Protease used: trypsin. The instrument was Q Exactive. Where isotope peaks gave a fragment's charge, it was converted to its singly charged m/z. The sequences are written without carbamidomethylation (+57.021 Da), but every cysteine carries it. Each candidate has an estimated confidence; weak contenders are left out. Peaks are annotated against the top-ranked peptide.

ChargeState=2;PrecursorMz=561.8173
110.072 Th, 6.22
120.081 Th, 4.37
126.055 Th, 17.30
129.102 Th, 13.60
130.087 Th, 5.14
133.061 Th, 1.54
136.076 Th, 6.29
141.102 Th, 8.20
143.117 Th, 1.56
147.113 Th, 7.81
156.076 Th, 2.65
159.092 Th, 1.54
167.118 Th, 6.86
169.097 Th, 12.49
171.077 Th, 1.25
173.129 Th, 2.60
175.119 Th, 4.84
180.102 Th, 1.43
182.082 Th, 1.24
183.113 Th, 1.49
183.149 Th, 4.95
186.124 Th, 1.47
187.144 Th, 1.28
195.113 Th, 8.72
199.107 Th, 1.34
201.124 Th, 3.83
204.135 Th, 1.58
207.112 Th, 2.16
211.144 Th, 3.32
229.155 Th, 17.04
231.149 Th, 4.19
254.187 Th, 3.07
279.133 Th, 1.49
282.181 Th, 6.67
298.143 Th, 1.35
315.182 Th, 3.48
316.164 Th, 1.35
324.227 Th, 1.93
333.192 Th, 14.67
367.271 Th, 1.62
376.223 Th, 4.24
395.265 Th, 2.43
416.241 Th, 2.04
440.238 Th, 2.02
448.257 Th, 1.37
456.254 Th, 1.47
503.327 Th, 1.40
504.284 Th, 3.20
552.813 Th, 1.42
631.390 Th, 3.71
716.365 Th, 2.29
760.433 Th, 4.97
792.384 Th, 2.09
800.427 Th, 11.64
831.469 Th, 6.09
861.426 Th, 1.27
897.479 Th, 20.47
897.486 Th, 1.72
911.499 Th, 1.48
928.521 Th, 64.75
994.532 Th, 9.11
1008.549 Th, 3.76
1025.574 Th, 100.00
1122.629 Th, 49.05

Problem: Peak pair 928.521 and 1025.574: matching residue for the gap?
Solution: That is a gap of 97.053, so it matches proline (P) (residue mass 97.053).

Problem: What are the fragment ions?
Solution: 147.113 y1 | 503.327 y4 | 631.390 y5 | 760.433 y6 | 831.469 y7 | 416.241 y7^2 | 928.521 y8 | 1025.574 y9 | 195.113 b2 | 129.102 y1-H2O | 130.087 y1-NH3 | 911.499 y8-NH3 | 456.254 y8-NH3^2 | 1008.549 y9-NH3 | 504.284 y9-H2O^2 | 716.365 b7-NH3 | 167.118 a2 | 552.813 prec-H2O^2 | 1122.629 prec | 141.102 int PA-CO | 169.097 int PA | 173.129 int LS-CO | 183.113 int LS-H2O | 201.124 int LS

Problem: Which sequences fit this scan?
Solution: PPPAEQLSRK (very high, 99%)

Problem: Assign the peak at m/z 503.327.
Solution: Peak m/z 503.327 -> y4: the last 4 residues (LSRK), charge 1+.